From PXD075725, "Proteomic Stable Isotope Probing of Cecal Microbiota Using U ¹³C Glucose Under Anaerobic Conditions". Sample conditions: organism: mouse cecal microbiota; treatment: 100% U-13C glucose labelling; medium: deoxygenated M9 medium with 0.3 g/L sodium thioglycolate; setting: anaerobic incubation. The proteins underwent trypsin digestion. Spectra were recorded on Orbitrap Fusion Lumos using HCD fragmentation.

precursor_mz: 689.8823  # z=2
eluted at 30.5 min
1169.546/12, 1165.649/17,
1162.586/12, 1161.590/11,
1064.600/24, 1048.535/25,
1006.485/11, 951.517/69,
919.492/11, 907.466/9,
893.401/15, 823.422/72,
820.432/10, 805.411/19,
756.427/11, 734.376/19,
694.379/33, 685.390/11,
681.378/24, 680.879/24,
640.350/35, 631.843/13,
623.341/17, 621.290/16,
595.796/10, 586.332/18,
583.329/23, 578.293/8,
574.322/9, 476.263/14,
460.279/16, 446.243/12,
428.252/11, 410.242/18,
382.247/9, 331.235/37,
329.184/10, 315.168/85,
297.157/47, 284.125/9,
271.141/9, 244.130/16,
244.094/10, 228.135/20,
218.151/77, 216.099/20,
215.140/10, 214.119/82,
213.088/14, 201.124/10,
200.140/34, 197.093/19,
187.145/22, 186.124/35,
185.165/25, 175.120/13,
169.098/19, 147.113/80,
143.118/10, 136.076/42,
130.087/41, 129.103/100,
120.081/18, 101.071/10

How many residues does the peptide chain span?
Residue count: 12.

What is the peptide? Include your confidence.
VNTLKEAYELAK (confidence 99%)

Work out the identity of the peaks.
m/z 129.103: y(1)-18
m/z 130.087: y(1)-17
m/z 136.076: immonium Y
m/z 147.113: y(1)
m/z 186.124: a(2)
m/z 187.145: TL-28 internal
m/z 197.093: b(2)-17
m/z 200.140: y(2)-18
m/z 201.124: y(2)-17
m/z 214.119: b(2)
m/z 215.140: TL internal
m/z 216.099: NT internal
m/z 218.151: y(2)
m/z 297.157: b(3)-18
m/z 315.168: b(3)
m/z 329.184: NTL internal
m/z 331.235: y(3)
m/z 410.242: b(4)-18
m/z 428.252: b(4)
m/z 460.279: y(4)
m/z 476.263: y(8)^2
m/z 574.322: y(10)-18^2
m/z 583.329: y(10)^2
m/z 623.341: y(5)
m/z 631.843: y(11)-17^2
m/z 640.350: y(11)^2
m/z 680.879: prec-18^2
m/z 681.378: prec-17^2
m/z 685.390: b(6)
m/z 694.379: y(6)
m/z 756.427: b(7)
m/z 805.411: y(7)-18
m/z 823.422: y(7)
m/z 919.492: b(8)
m/z 951.517: y(8)
m/z 1048.535: b(9)
m/z 1064.600: y(9)
m/z 1165.649: y(10)
Further peaks fit a co-eluting peptide: GEPDASSFPSGGLR, charge 2, m/z 688.83; its peaks: y(1) 175.120, b(3) 284.125, y(6) 586.332, y(8) 820.432, y(9) 907.466